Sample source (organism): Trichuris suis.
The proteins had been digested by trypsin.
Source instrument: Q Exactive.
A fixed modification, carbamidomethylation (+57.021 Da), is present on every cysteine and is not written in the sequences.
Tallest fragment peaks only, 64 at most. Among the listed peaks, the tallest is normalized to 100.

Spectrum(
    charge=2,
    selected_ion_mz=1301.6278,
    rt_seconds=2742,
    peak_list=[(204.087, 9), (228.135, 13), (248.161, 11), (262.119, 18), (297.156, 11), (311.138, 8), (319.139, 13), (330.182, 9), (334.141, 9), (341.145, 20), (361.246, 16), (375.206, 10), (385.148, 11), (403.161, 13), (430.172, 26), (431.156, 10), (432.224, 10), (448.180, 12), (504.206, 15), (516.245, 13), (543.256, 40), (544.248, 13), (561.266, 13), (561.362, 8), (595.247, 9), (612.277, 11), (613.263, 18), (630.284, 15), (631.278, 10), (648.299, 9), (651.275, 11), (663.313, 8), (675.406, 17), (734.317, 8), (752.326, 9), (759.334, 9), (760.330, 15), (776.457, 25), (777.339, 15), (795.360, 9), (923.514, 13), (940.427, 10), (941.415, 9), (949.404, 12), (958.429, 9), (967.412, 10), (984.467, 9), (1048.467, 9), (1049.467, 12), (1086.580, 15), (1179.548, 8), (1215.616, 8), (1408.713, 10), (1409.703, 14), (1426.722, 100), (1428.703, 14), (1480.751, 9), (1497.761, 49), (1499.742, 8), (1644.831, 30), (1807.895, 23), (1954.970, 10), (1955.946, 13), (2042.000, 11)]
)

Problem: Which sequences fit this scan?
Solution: EGFNLSFYFAPNEYFTNTVLTK, confident, 99%

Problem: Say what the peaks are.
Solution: y2 (248.161) | y3 (361.246) | y5 (561.362) | y6 (675.406) | y7 (776.457) | y8 (923.514) | y9 (1086.580) | y10 (1215.616) | y12 (1426.722) | y13 (1497.761) | y14 (1644.831) | y15 (1807.895) | y16 (1954.970) | y17 (2042.000) | b3 (334.141) | b4 (448.180) | b5 (561.266) | b6 (648.299) | b7 (795.360) | b8 (958.429) | y12-H2O (1408.713) | y12-NH3 (1409.703) | y13-NH3 (1480.751) | b4-H2O (430.172) | b4-NH3 (431.156) | b5-H2O (543.256) | b5-NH3 (544.248) | b6-H2O (630.284) | b6-NH3 (631.278) | b8-H2O (940.427) | b8-NH3 (941.415) | int NL (228.135) | int FN (262.119) | int FY (311.138) | int GFN (319.139) | int PNE (341.145) | int FNL (375.206) | int GFNL (432.224) | int PNEY (504.206) | int PNEYF (651.275) | int PNEYFT (752.326)

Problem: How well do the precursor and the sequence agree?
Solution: The calculated m/z equals 1301.6287; accordingly, the error equals -0.7 ppm.

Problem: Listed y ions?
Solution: y2, y3, y5, y6, y7, y8, y9, y10, y12, y13, y14, y15, y16 and y17.

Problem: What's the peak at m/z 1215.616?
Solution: Ion: y10. m/z: 1215.616. Corresponds to the last 10 residues (EYFTNTVLTK), charge 1+.